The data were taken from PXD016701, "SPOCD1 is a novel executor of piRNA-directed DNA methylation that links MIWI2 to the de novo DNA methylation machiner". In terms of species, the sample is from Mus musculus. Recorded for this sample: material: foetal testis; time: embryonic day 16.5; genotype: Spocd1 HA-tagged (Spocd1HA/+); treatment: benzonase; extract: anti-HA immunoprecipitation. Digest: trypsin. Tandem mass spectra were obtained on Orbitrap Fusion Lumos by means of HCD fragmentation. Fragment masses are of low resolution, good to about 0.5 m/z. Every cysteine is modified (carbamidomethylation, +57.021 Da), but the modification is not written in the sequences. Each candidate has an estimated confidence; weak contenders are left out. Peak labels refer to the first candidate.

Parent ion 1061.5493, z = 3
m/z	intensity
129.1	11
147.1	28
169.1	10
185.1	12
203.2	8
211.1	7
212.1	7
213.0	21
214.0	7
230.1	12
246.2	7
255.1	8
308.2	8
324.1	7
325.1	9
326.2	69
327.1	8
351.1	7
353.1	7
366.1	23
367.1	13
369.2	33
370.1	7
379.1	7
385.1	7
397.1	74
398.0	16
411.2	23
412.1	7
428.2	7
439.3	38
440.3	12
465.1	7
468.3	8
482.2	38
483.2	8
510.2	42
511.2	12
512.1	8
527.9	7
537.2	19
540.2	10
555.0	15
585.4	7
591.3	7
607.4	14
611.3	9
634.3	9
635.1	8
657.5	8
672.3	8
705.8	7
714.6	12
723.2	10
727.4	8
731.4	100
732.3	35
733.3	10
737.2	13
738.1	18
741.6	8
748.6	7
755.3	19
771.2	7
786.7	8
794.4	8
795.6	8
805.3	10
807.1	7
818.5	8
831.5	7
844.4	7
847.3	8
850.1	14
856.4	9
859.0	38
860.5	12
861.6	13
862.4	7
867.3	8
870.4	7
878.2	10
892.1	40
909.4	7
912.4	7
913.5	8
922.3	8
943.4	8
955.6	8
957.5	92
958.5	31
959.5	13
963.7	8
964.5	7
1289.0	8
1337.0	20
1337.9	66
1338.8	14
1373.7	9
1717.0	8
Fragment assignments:
y3 +PPR: 369.2
y3++: 185.1
y4 +A: 440.3
y5 +P: 537.2
y6 +P: 634.3
y7 +P: 731.4
y7++: 366.1
y8 +E: 860.5
y9 +P: 957.5
y16++: 909.4
y24++: 1289.0
y25++ +P: 1337.0
y25+++: 892.1
b2 +IP: 211.1
b3 +D: 326.2
b4 +L: 439.3
b5 +A: 510.2
b6 +P: 607.4
b17++: 861.6
y2-NH3: 255.1
y3-H2O: 351.1
b3-H2O: 308.2
b9-H2O: 844.4
a4: 411.2
a5: 482.2
y3 isotope: 370.1
b5 isotope: 511.2
y7 isotope: 732.3
y9 isotope: 958.5
Plausible peptides:
1. IPDLAPPASDSTVTKLDFDLEPEPPPAPPR, 0.99
Intensity explained: 48%
Bond coverage: 14 of 29
Precursor neutral mass: 3181.626 Da
Residues whose order the peaks leave open: I1-P2, P7-T14, K15-D17, F18-E21, P28-R30